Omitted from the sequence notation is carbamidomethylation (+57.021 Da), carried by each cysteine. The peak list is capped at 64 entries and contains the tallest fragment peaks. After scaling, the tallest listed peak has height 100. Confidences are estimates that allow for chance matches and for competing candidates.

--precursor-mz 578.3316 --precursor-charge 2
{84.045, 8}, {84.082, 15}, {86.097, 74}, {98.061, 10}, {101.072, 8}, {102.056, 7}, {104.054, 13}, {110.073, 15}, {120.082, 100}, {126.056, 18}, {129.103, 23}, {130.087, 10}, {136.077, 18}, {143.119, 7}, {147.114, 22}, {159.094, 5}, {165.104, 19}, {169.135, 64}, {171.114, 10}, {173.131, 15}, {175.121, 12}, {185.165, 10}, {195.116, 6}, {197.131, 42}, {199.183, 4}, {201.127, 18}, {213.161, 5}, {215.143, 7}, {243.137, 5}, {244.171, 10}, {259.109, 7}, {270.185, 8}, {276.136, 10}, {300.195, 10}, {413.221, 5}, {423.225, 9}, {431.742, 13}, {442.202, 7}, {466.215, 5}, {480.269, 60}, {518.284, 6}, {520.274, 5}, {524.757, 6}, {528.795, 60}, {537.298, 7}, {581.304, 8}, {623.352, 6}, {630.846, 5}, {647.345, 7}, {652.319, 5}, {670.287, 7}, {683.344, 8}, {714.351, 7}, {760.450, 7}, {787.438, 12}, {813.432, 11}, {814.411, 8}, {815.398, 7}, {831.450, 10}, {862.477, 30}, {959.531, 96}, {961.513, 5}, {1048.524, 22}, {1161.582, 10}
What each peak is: 84.045 -> Q-17 immonium, 84.082 -> K-17 immonium, 86.097 -> L/I immonium, 101.072 -> Q immonium, 129.103 -> y1-18, 130.087 -> y1-17, 136.077 -> Y immonium, 147.114 -> y1, 169.135 -> a2, 195.116 -> int PP, 197.131 -> b2, 423.225 -> y7-17^2, 431.742 -> y7^2, 480.269 -> y8^2, 528.795 -> y9^2, 714.351 -> int PPLDQY, 862.477 -> y7, 959.531 -> y8
Proposed sequence: VPPPLDQYVK (0.99)
Precursor error: +13.0 ppm
Share of listed intensity explained: 53%
Bonds covered: 4 of 9
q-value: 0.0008
Protein match: Putative lipid scramblase CLPTM1 (CLPTM1, O96005)
Position in protein: 258-267
Organism: Homo sapiens
Measured neutral mass: 1154.649 Da
Termini: one end was not made by the enzyme

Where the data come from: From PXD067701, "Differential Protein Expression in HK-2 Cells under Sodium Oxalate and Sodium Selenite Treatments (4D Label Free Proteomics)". Material from Homo sapiens was analysed. Conditions of this sample: strain: HK-2; material: cells. Proteins were proteolysed with trypsin. Precursors were fragmented using HCD; instrument: Q Exactive.